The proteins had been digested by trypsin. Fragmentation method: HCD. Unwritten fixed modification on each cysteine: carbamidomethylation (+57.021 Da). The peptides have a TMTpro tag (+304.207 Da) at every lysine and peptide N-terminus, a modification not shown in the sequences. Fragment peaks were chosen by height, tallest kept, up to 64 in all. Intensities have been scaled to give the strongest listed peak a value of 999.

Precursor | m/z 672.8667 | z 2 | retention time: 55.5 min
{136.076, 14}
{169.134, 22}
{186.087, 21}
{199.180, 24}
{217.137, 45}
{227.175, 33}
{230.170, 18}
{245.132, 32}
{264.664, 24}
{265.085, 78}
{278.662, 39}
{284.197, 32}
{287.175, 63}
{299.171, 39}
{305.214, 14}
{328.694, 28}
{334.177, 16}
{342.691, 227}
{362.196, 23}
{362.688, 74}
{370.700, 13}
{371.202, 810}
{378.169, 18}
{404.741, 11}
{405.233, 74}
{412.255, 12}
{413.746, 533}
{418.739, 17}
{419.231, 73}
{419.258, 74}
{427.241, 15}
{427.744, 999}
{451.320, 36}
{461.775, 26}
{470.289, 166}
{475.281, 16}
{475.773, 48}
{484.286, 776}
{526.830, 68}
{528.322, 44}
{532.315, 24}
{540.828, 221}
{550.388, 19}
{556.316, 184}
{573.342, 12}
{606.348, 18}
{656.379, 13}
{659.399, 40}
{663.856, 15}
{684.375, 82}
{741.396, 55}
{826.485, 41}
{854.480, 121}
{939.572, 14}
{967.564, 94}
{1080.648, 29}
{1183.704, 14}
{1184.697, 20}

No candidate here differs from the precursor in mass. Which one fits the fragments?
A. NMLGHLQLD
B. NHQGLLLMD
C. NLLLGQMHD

Choose B, NHQGLLLMD.

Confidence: 0.99
Ion assignments:
ion	m/z
y2	265.09
y3	378.17
b1	419.26
b2	556.32
b3	684.38
b4	741.40
b4^2	371.20
b5	854.48
b5^2	427.74
b6	967.56
b6^2	484.29
b7	1080.65
b7^2	540.83
b8^2	606.35
b4-18^2	362.20
b4-17^2	362.69
b5-18^2	418.74
b5-17^2	419.23
b6-18^2	475.28
b6-17^2	475.77
b7-17^2	532.32
a2	528.32
a3	656.38
a5	826.49
a6	939.57
prec-18^2	663.86
int(QG)	186.09
int(LL-28)	199.18
int(LM-28)	217.14
int(LL)	227.18
int(LM)	245.13
int(GLL)	284.20
int(QGL)	299.17
int(QGLL)	412.26
tag ion	305.21